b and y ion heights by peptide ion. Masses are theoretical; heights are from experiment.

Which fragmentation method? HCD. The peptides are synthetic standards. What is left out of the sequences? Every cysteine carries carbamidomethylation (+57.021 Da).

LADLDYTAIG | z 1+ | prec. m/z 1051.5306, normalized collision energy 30
• (185.128, 26) <b2>
• (189.123, 7) <y2>
• (260.160, 3) <y3>
• (300.155, 100) <b3>
• (361.208, 2) <y4>
• (413.239, 23) <b4>
• (524.271, 2) <y5>
• (528.266, 65) <b5>
• (691.330, 15) <b6>
• (792.377, 20) <b7>
• (863.415, 24) <b8>

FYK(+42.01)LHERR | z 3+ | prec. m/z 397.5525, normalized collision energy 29
• (175.119, 18) <y1>
• (299.164, 6) <y4++>
• (331.220, 5) <y2>
• (355.706, 12) <y5++>
• (440.759, 75) <y6++>
• (522.291, 100) <y7++>

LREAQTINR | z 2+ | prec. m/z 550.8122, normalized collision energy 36
• (175.119, 64) <y1>
• (270.192, 20) <b2>
• (289.162, 14) <y2>
• (299.669, 7) <b5++>
• (350.193, 7) <b6++>
• (399.235, 10) <b3>
• (402.246, 10) <y3>
• (470.272, 9) <b4>
• (494.270, 14) <y8++>
• (503.294, 22) <y4>
• (598.331, 22) <b5>
• (631.352, 23) <y5>
• (699.378, 47) <b6>
• (702.389, 50) <y6>
• (812.462, 24) <b7>
• (831.432, 100) <y7>
• (926.505, 37) <b8>

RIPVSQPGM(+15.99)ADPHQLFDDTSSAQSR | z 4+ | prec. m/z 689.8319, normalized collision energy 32
• (175.119, 5) <y1>
• (184.126, 16) <b3++>
• (233.660, 5) <b4++>
• (262.151, 6) <y2>
• (270.192, 24) <b2>
• (277.176, 4) <b5++>
• (318.159, 2) <y6++>
• (341.206, 2) <b6++>
• (367.245, 1) <b3>
• (389.732, 2) <b7++>
• (390.210, 13) <y3>
• (418.243, 3) <b8++>
• (461.247, 21) <y4>
• (466.314, 45) <b4>
• (491.761, 2) <b9++>
• (548.279, 39) <y5>
• (553.346, 26) <b5>
• (635.311, 44) <y6>
• (677.815, 1) <y12++>
• (681.404, 100) <b6>
• (692.641, 10) <y19+++>
• (701.848, 2) <b13++>
• (708.006, 1) <b19+++>
• (736.358, 22) <y7>
• (746.345, 8) <y13++>
• (765.878, 4) <b14++>
• (794.871, 54) <y14++>
• (822.420, 4) <b15++>
• (835.478, 5) <b8>
• (851.385, 15) <y8>
• (852.385, 7) <y15++>
• (887.903, 4) <y16++>
• (895.954, 2) <b16++>
• (953.467, 3) <b17++>
• (961.421, 6) <y17++>
• (966.412, 16) <y9>
• (982.514, 1) <b9>
• (989.932, 8) <y18++>
• (1010.981, 5) <b18++>
• (1038.458, 22) <y19++>
• (1113.481, 16) <y10>
• (1168.578, 9) <b11>
• (1226.565, 13) <y11>
• (1354.623, 7) <y12>
• (1588.735, 9) <y14>

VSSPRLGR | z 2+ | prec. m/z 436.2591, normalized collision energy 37
• (175.119, 100) <y1>
• (187.108, 66) <b2>
• (232.140, 29) <y2>
• (299.693, 94) <y5++>
• (343.209, 57) <y6++>
• (345.224, 69) <y3>
• (386.725, 86) <y7++>
• (527.294, 23) <b5>
• (598.378, 17) <y5>
• (640.378, 6) <b6>
• (685.410, 20) <y6>
• (697.399, 23) <b7>
• (772.442, 37) <y7>

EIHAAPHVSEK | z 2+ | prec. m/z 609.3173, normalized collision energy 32
• (147.113, 12) <y1>
• (276.155, 6) <y2>
• (363.187, 27) <y3>
• (378.693, 6) <b7++>
• (380.193, 40) <b3>
• (451.230, 14) <b4>
• (462.256, 14) <y4>
• (471.743, 4) <b9++>
• (488.254, 100) <y9++>
• (522.267, 19) <b5>
• (536.265, 4) <b10++>
• (544.796, 8) <y10++>
• (599.315, 10) <y5>
• (696.367, 50) <y6>
• (756.379, 6) <b7>
• (767.405, 36) <y7>
• (838.442, 61) <y8>
• (855.447, 4) <b8>
• (975.501, 15) <y9>
• (1071.522, 2) <b10>

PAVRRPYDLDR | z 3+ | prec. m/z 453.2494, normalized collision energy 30
• (169.097, 4) <b2>
• (175.119, 83) <y1>
• (268.166, 1) <b3>
• (290.146, 4) <y2>
• (290.688, 32) <b5++>
• (389.690, 13) <y6++>
• (403.230, 50) <y3>
• (420.746, 2) <b7++>
• (424.267, 18) <b4>
• (478.259, 79) <b8++>
• (518.257, 26) <y4>
• (534.801, 11) <b9++>
• (592.315, 100) <b10++>
• (681.320, 16) <y5>
• (778.373, 53) <y6>

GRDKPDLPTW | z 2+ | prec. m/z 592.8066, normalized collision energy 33
• (205.097, 21) <y1>
• (214.130, 3) <b2>
• (306.145, 26) <y2>
• (329.157, 8) <b3>
• (335.169, 5) <b6++>
• (391.711, 13) <b7++>
• (403.198, 60) <y3>
• (440.238, 17) <b8++>
• (457.252, 13) <b4>
• (490.762, 18) <b9++>
• (516.282, 4) <y4>
• (554.305, 4) <b5>
• (669.331, 100) <b6>
• (728.361, 4) <y6>
• (782.416, 97) <b7>
• (879.468, 3) <b8>
• (980.516, 8) <b9>